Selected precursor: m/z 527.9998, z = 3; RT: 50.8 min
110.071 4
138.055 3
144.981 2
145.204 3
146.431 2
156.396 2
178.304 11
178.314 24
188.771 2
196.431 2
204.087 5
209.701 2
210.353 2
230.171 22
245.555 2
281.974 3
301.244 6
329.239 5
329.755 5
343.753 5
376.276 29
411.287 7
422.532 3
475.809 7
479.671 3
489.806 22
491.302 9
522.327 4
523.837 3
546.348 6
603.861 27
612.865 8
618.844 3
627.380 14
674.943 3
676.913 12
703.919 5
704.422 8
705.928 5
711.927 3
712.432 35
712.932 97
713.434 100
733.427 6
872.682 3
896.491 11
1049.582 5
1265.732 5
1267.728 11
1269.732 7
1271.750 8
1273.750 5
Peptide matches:
- [TMT6plex]-VK[TMT6plex]YELDK[TMT6plex] (99%)
PTMs: a TMT 6/10/11-plex tag on the N-terminus, a TMT 6/10/11-plex tag on K2 and a TMT 6/10/11-plex tag on K7
Formula: C65[13C]12H127N12[15N]3O19
Calculated mass: 1580.9746 Da
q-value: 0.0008
Explained peaks:
m/z 376.276: y1
m/z 491.302: y2
m/z 733.427: y4
m/z 896.491: y5
m/z 627.380: y6++
m/z 329.239: b1
m/z 343.753: b2++
m/z 489.806: b4++
m/z 546.348: b5++
m/z 603.861: b6++
m/z 301.244: a1
m/z 522.327: p-NH3+++
m/z 230.171: intact tag

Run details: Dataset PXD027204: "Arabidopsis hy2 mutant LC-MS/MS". Sample species: Arabidopsis thaliana. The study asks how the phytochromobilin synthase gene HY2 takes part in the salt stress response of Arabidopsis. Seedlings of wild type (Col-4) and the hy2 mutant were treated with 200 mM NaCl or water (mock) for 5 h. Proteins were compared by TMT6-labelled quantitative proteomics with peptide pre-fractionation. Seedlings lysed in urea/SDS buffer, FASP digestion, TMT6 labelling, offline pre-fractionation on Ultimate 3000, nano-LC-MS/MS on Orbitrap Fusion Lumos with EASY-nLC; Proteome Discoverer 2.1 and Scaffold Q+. Recorded for this sample: strain: Col-4; material: seedlings; genotype: wild type; medium: half-strength Murashige and Skoog, 1% sucrose, agar; fraction: 5. The protein sample was treated with trypsin for digestion. Spectra were acquired by HCD fragmentation; the instrument was Orbitrap Fusion Lumos.